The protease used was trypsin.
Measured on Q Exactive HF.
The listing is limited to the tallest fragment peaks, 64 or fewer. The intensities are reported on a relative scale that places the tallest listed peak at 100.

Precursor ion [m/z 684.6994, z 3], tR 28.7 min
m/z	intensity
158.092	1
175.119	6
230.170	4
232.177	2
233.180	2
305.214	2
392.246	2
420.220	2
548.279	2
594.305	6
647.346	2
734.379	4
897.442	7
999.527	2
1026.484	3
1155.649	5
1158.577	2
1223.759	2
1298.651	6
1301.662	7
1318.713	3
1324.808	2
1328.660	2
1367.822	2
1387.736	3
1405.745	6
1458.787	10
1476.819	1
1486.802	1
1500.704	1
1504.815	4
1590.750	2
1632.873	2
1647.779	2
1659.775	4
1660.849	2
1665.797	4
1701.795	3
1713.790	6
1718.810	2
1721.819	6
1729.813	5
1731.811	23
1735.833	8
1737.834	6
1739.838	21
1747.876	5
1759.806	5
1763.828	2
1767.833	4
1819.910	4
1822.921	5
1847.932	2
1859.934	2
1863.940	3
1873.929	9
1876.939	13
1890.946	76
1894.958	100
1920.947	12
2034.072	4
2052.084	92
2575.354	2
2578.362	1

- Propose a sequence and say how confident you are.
  [TMTpro]-SSDK[TMTpro]EYSVQSSAR [near certain]

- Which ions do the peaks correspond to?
    2052.084 prec
  1458.787 y_10
  897.442 y_8
  1405.745 b_7
  594.305 b_3
  175.119 y_1
  1155.649 b_5
  734.379 y_7
  1504.815 b_8
  1026.484 y_9
  1318.713 b_6
  1387.736 b_7-18
  305.214 cleaved tag
  1632.873 b_9
  1660.849 y_12
  548.279 y_5
  392.246 b_1
  420.220 y_4
  647.346 y_6
  1486.802 b_8-18
  158.092 y_1-17
  1476.819 a_8

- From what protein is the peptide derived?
  Rho GTPase activating protein 6 (Arhgap6, A0A8I6AAE4), residues 567 to 579; it is shared, with other genes numbering 1.